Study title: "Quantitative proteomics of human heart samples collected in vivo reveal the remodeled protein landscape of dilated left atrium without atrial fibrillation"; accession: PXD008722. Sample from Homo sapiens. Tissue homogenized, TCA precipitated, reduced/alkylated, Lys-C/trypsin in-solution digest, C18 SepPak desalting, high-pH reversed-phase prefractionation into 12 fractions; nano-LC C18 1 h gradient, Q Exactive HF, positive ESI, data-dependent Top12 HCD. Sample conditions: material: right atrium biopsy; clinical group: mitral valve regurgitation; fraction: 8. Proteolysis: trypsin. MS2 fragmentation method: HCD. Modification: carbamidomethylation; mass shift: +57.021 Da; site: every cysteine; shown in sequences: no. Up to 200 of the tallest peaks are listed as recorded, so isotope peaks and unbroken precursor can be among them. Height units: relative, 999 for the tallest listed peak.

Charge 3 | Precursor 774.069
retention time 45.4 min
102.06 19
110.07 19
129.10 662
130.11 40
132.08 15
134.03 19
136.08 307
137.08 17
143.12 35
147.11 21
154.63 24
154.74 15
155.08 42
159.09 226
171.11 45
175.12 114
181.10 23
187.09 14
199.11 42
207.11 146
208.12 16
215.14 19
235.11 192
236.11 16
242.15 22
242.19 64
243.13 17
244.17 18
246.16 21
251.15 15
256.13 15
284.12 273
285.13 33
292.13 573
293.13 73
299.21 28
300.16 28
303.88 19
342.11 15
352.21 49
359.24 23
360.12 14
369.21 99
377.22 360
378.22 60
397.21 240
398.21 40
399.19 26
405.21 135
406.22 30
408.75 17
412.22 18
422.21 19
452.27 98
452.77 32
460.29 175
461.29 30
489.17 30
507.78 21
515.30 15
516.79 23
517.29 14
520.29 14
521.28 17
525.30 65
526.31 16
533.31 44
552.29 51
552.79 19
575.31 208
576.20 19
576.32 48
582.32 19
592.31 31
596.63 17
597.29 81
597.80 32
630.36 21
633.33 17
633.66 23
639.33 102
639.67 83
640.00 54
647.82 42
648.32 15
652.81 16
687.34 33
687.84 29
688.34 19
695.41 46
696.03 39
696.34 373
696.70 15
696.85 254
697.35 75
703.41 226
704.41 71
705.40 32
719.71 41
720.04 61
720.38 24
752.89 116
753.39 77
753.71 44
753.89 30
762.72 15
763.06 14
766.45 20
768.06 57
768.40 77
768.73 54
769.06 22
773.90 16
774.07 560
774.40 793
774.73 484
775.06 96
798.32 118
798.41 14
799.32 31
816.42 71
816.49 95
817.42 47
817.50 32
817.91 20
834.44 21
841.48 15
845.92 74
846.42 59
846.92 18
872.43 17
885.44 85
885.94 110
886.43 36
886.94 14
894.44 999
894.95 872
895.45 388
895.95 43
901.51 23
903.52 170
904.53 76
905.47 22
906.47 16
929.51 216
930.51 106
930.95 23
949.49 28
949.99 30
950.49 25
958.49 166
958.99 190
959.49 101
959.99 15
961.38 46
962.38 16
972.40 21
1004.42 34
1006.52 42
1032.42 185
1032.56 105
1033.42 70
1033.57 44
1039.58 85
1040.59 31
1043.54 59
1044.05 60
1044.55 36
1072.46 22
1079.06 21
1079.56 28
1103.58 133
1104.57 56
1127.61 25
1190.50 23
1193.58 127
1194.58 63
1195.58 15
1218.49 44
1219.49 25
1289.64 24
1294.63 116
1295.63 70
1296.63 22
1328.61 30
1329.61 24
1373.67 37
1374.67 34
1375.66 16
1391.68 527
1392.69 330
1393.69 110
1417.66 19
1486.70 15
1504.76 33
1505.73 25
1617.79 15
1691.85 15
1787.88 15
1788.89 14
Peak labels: no assignments
Putative peptide: no reliable match